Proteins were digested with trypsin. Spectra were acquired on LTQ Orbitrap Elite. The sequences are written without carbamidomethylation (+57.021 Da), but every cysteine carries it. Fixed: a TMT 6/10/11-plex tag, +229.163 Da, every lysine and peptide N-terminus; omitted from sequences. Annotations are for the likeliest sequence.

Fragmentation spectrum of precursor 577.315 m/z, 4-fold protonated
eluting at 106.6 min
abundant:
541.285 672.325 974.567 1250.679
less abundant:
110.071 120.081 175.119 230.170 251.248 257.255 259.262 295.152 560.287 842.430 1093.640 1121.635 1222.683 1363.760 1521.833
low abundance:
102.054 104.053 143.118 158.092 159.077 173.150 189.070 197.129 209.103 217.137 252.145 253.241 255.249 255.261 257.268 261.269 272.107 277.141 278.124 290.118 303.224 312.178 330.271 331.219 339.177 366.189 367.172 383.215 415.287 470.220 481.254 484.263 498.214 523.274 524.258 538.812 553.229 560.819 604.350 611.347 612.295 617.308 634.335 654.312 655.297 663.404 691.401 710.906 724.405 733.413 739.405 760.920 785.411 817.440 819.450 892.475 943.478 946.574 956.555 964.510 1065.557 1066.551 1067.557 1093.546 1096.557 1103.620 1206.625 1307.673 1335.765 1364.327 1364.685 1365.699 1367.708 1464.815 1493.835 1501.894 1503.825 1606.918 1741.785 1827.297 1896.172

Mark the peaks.
b7 at 1250.679, y5 at 541.285, b5 at 974.567, y6 at 672.325, b6 at 1121.635, a7 at 1222.683, b10 at 1521.833, y1 at 175.119, F immonium at 120.081, whole tag at 230.170, a6 at 1093.640, y8 at 842.430, b8 at 1363.760, b3 at 560.287, y2-NH3 at 295.152, H immonium at 110.071, a5 at 946.574, M immonium at 104.053, y3 at 383.215, y9 at 943.478, y4 at 484.263, y6-NH3 at 655.297, y2 at 312.178, b9 at 1464.815, y5-NH3 at 524.258, a8 at 1335.765, E immonium at 102.054, y7 at 785.411, y5-H2O at 523.274, y3-NH3 at 366.189, int(AH) at 209.103, int(GKFE) at 691.401, y6-H2O at 654.312, a10 at 1493.835, y1-NH3 at 158.092, b1 at 331.219, b10-H2O at 1503.825, b4 at 617.308, b5-H2O at 956.555, a1 at 303.224, int(MG) at 189.070, int(GK) at 415.287, int(GTAH) at 367.172, int(TG) at 159.077, int(MGT-H2O) at 272.107, int(MGT) at 290.118, b6-H2O at 1103.620

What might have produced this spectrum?
* TNDGKFEITGIMGTAHR (firm, 99%)

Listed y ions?
y1, y2, y3, y4, y5, y6, y7, y8 and y9.

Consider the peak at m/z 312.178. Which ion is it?
The ion y2 accounts for m/z 312.178: the last 2 residues (HR), charge 1+.

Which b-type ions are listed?
b1, b3, b4, b5, b6, b7, b8, b9 and b10.

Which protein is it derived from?
Uncharacterized protein (AM593_03273, A0A3R5Q337), residues 185 to 201; it is shared, with other genes numbering 1.